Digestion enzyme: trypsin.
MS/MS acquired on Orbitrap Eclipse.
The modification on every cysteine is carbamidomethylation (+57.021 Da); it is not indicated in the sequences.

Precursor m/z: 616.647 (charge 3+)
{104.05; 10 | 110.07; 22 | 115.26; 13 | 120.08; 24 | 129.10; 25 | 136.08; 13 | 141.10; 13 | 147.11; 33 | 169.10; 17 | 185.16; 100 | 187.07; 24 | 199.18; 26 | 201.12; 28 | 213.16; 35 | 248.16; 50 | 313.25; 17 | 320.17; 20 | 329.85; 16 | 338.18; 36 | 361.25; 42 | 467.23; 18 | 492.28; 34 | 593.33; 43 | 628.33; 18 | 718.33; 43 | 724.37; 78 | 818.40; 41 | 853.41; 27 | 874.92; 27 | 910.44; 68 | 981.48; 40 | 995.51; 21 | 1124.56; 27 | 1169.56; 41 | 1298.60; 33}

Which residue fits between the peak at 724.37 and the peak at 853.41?
Observed difference: 129.04. Matching residue: glutamate (E). Residue mass: 129.04.

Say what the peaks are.
147.11 [y1 +K] | 248.16 [y2 +T] | 361.25 [y3 +L] | 492.28 [y4 +M] | 593.33 [y5 +T] | 724.37 [y6 +M] | 853.41 [y7 +E] | 910.44 [y8 +G] | 981.48 [y9 +A] | 1169.56 [y11 +TS] | 1298.60 [y12 +E] | 718.33 [y13^2 +H] | 818.40 [y15^2 +SL] | 874.92 [y16^2 +L] | 213.16 [b2 +VL] | 995.51 [b10] | 1124.56 [b11 +E] | 129.10 [y1-18] | 185.16 [a2] | 187.07 [int. GE] | 201.12 [int. LS] | 467.23 [int. SLHE] | 104.05 [Imm-M] | 110.07 [Imm-H]

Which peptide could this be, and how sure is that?
VLSLHETSAGEMTMLTK (0.99)